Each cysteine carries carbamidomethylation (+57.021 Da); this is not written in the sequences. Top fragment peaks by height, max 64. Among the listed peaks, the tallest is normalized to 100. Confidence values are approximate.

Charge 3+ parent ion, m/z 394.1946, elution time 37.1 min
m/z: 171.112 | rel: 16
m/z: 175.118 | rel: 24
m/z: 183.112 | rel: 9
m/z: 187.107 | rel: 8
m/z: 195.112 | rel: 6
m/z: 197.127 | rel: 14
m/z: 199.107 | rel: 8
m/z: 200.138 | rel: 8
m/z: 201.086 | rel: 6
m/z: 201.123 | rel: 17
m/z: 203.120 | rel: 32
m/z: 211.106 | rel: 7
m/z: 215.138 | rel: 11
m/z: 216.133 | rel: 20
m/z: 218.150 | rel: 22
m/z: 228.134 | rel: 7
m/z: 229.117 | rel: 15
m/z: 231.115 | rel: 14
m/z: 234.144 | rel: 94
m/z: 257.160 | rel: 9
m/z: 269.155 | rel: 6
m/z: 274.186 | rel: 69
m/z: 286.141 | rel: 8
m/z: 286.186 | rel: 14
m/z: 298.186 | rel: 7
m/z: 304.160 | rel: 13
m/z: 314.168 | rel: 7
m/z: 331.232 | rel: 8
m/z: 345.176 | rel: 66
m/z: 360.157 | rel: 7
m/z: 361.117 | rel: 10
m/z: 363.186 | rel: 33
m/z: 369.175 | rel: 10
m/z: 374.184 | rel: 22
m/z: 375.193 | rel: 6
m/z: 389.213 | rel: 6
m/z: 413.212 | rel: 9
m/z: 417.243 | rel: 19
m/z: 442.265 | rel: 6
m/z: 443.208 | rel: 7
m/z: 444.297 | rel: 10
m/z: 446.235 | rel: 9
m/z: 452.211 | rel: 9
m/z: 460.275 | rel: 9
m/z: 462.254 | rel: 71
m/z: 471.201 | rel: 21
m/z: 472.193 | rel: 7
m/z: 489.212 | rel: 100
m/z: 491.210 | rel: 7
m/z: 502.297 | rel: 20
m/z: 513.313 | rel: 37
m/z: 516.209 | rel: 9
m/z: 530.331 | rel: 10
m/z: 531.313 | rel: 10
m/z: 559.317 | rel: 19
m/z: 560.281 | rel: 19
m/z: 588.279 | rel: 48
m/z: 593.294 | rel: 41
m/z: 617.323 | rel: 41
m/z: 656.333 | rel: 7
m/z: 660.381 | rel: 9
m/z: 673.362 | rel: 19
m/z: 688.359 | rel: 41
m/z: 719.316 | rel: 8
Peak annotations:
175.12 y1
345.18 b3
360.16 b6²⁺
363.19 y3
462.25 y4
560.28 a5
588.28 b5
593.29 y5
719.32 b6
Peptide: SEKGWMVMGR
Match probability: 0.70
Measured neutral mass: 1179.562 Da

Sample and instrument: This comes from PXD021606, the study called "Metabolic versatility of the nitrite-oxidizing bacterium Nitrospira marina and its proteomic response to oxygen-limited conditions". Material from Nitrospira marina Nb-295 was analysed. The digesting enzyme was trypsin. Measured on Q Exactive.